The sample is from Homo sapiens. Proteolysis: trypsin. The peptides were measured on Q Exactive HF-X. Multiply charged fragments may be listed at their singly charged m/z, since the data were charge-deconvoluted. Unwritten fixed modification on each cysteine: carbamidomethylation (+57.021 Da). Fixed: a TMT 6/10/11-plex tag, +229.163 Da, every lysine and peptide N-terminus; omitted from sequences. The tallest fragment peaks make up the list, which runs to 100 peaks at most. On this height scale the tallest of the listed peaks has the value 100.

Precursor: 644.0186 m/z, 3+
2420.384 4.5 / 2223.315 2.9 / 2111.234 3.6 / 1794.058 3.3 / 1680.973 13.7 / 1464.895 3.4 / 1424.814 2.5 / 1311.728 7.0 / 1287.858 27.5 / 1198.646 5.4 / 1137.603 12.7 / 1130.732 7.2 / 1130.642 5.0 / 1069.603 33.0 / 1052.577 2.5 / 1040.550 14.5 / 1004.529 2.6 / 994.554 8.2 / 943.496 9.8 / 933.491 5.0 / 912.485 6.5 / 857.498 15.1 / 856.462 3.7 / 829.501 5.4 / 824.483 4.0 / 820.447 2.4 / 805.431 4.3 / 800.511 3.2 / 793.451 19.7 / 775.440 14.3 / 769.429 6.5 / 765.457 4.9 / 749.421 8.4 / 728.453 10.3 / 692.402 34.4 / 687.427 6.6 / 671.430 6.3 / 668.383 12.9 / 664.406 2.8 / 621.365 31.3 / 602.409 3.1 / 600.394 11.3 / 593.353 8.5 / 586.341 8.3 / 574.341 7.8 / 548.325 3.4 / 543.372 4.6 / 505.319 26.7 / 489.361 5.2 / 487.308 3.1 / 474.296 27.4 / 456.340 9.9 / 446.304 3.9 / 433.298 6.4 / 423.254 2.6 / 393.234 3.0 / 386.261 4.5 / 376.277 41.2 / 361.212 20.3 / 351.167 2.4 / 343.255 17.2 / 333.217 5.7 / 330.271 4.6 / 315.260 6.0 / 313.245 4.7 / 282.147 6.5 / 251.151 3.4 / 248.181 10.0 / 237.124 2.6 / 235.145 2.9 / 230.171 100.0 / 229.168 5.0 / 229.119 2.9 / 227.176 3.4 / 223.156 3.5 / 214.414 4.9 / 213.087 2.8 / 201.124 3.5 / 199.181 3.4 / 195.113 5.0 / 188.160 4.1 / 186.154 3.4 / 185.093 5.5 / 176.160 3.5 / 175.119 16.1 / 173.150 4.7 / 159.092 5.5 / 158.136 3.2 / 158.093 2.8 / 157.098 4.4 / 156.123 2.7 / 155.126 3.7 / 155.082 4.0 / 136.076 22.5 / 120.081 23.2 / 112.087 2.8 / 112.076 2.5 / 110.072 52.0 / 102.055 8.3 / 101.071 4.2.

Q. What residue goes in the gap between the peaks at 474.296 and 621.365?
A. The two peaks differ by 147.069; this matches phenylalanine (F), residue mass 147.068.

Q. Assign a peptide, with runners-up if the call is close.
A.
1. MLFATPPSSTYEK - 0.99

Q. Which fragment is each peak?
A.
376.277  y1
505.319  y2
668.383  y3
769.429  y4
856.462  y5
943.496  y6
1040.550  y7
1137.603  y8
361.212  b1
474.296  b2
621.365  b3
692.402  b4
793.451  b5
487.308  y2-H2O
775.440  b5-H2O
333.217  a1
446.304  a2
664.406  a4
765.457  a5
282.147  int PPS
102.055  Imm-E
120.081  Imm-F
136.076  Imm-Y
230.171  whole tag

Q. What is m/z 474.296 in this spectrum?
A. m/z 474.296: b2, the first 2 residues (ML), charge 1+.

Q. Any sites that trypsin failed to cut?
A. No missed sites.